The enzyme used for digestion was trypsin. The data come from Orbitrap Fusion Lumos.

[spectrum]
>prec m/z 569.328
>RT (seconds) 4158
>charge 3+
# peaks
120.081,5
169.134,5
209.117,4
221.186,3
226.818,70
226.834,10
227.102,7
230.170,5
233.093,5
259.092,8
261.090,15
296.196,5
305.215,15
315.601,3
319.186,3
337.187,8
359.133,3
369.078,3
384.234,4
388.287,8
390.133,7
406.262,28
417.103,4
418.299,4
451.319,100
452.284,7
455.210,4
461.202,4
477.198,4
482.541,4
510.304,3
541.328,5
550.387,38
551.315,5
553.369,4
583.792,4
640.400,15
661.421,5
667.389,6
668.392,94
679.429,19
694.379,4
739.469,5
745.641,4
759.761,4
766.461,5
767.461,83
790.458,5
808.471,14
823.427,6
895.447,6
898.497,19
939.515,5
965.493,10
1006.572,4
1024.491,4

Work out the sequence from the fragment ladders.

The neutral mass is 1704.962 Da for the 3+ precursor at m/z 569.328.

With water plus a proton (19.018) as the starting point, the y ladder from the C-terminus reads:
y1 451.319: +432.301 = K(+304.21)
y2 550.387: +99.068 = V
y3 679.429: +129.042 = E
y4 808.471: +129.042 = E
y5 939.515: +131.044 = M
MH+ minus the last y ion: 766.45 = an unassigned stretch

Start at 1.007 (a proton) and follow the b series from the N-terminus:
b1 406.262: +405.255 = T with the terminal +304.21
b3 668.392: +262.130 = a mass that would fit V + Y
b4 767.461: +99.069 = V
b5 898.497: +131.036 = M

These singly charged ions give only part of the sequence: (+304.21)-T[262.130]VMEEVK(+304.21).

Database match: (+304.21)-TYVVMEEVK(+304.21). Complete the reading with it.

262.130 Da is YV, whose residues add up to 262.132.
Total: 1704.962 Da calculated, 1704.962 Da from the precursor.

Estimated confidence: 99%
Explained peaks:
- internal ME-CO, 233.093
- internal EE, 259.092
- internal ME, 261.090
- cleaved tag, 305.215
- internal MEE, 390.133
- b1, 406.262
- y1, 451.319
- a2, 541.328
- y2, 550.387
- b2-H2O, 551.315
- a3, 640.400
- y3-H2O, 661.421
- b3, 668.392
- y3, 679.429
- a4, 739.469
- b4, 767.461
- y4-H2O, 790.458
- y4, 808.471
- b5, 898.497
- y5, 939.515